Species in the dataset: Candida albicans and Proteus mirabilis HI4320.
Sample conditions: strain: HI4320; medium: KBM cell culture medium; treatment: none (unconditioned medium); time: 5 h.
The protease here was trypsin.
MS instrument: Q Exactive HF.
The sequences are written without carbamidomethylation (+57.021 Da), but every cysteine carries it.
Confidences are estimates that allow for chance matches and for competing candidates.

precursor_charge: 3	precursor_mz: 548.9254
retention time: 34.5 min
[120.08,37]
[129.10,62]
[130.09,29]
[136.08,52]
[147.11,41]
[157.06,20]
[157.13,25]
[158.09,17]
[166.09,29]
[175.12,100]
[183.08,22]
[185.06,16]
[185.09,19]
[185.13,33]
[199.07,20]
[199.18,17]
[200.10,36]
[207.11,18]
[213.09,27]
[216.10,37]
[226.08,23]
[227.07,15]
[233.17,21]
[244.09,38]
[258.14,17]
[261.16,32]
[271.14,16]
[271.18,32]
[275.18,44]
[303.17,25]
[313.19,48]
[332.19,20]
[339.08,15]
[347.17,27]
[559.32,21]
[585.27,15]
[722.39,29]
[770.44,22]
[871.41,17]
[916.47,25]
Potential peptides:
  NEEAGDIGHYNLGQK	99%
Chemical formula: C69H105N21O26
Bonds covered: 7 of 14
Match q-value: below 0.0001
Protein: Formate dehydrogenase-O gamma subunit (fdoI, B4F0S2)
Location: 100-114
Organism: Proteus mirabilis
Stretches of unproven order: N1-E2, E3-I7, G8-H9, N11-L12
Peak labels:
[120.08,37] <unknown>
[129.10,62] <y1-H2O>
[130.09,29] <y1-NH3>
[136.08,52] <Imm-Y>
[147.11,41] <y1>
[157.06,20] <unknown>
[157.13,25] <unknown>
[158.09,17] <unknown>
[166.09,29] <unknown>
[175.12,100] <unknown>
[183.08,22] <unknown>
[185.06,16] <unknown>
[185.09,19] <unknown>
[185.13,33] <unknown>
[199.07,20] <unknown>
[199.18,17] <unknown>
[200.10,36] <unknown>
[207.11,18] <unknown>
[213.09,27] <unknown>
[216.10,37] <a2>
[226.08,23] <b2-H2O>
[227.07,15] <b2-NH3>
[233.17,21] <unknown>
[244.09,38] <b2>
[258.14,17] <y2-NH3>
[261.16,32] <unknown>
[271.14,16] <unknown>
[271.18,32] <unknown>
[275.18,44] <y2>
[303.17,25] <unknown>
[313.19,48] <unknown>
[332.19,20] <y3>
[339.08,15] <unknown>
[347.17,27] <unknown>
[559.32,21] <y5>
[585.27,15] <unknown>
[722.39,29] <y6>
[770.44,22] <unknown>
[871.41,17] <unknown>
[916.47,25] <y8>